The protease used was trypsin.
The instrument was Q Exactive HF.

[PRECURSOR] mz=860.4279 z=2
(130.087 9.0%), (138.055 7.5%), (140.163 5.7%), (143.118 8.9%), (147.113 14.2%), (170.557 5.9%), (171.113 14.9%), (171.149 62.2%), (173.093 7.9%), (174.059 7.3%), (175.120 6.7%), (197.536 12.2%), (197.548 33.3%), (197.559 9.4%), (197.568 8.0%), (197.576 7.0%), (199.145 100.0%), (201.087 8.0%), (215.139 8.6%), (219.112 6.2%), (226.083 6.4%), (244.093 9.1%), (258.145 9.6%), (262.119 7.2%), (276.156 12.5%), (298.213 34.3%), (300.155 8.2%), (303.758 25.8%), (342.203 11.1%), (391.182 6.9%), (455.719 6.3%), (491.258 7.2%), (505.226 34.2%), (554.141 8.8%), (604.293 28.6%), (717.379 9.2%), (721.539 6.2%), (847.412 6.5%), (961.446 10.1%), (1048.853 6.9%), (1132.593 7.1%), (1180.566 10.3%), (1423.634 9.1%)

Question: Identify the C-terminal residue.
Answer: It is lysine (K).

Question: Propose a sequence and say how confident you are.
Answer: VVVAENFDEIVNDEK
P(correct): 99%
Other contenders: n/a

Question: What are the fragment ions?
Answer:
* 130.087 = y1-NH3
* 143.118 = int. VA-CO
* 147.113 = y1
* 171.113 = int. VA
* 171.149 = a2
* 173.093 = int. AE-CO
* 199.145 = b2
* 201.087 = int. AE
* 226.083 = int. EN-H2O
* 244.093 = int. EN
* 258.145 = y2-H2O
* 262.119 = int. NF
* 276.156 = y2
* 298.213 = b3
* 300.155 = int. VAE
* 342.203 = int. EIV
* 391.182 = y3
* 505.226 = y4
* 604.293 = y5
* 717.379 = y6
* 961.446 = y8

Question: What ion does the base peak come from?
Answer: Peak at m/z 199.145, assigned b2: the first 2 residues (VV), charge 1+.

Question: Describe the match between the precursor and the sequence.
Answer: That is an error of +2.9 ppm, since the calculated m/z is 860.4254.